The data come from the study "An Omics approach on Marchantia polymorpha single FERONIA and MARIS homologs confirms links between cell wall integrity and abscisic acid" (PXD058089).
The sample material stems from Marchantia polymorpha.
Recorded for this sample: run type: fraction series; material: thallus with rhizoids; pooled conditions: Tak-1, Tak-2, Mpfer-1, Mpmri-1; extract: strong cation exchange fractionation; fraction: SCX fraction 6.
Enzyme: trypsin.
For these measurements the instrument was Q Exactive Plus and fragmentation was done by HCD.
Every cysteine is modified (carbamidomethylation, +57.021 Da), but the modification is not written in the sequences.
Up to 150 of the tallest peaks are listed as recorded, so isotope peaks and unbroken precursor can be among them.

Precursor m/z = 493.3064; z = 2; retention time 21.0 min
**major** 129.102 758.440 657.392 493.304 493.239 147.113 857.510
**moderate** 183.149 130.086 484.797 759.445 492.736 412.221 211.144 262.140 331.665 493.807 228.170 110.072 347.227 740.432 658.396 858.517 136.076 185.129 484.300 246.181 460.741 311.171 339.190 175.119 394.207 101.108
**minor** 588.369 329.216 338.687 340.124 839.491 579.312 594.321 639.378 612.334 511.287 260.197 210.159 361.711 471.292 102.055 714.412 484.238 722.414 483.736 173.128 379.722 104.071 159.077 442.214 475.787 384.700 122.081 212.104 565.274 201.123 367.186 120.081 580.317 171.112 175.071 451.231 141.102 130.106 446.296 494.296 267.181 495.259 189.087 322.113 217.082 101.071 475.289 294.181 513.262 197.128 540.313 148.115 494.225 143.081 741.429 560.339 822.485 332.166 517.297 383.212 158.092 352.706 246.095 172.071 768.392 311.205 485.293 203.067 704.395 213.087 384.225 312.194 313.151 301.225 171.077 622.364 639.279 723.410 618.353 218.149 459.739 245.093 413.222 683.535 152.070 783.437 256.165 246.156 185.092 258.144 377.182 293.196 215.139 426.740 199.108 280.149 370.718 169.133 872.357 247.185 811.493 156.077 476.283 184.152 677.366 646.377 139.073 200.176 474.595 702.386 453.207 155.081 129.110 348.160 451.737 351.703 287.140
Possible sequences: {"KVTPNVTVK": "99%"}
Mods: none
Calculated monoisotopic mass: 984.5968 Da
Error: +1.5 ppm
Protein match: Small ribosomal subunit protein uS7c (rps7, P06360)
Protein positions: 68-76
Neutral mass: 984.598 Da
Residues the ladder does not order: none
Annotation:
y1+: 147.113
y2+: 246.181
y3+: 347.227
y4+: 446.296
y5+: 560.339
y6+: 657.392
y7+: 758.440
y7++: 379.722
y8+: 857.510
b2+: 228.170
b3+: 329.216
b5+: 540.313
b6+: 639.378
b7+: 740.432
b7++: 370.718
b8+: 839.491
y1-H2O+: 129.102
y1-NH3+: 130.086
y4-NH3++: 215.139
b2-H2O+: 210.159
b2-NH3+: 211.144
b3-H2O+: 311.205
b3-NH3+: 312.194
b7-H2O+: 722.414
b7-H2O++: 361.711
a1+: 101.108
a2+: 200.176
a3+: 301.225
prec-H2O++: 484.300
prec++: 493.304
internal TP-CO: 171.112
internal VT-CO: 173.128
internal TP: 199.108
internal VT: 201.123
internal PN: 212.104
internal PNV: 311.171
internal TPN: 313.151
internal VTPN: 412.221
internal PNVTV: 511.287
y1-H2O+ isotope: 130.106
y1+ isotope: 148.115
y2+ isotope: 247.185
internal VTPN isotope: 413.222
prec++ isotope: 493.807
y6+ isotope: 658.396
b7+ isotope: 741.429
y7+ isotope: 759.445
y8+ isotope: 858.517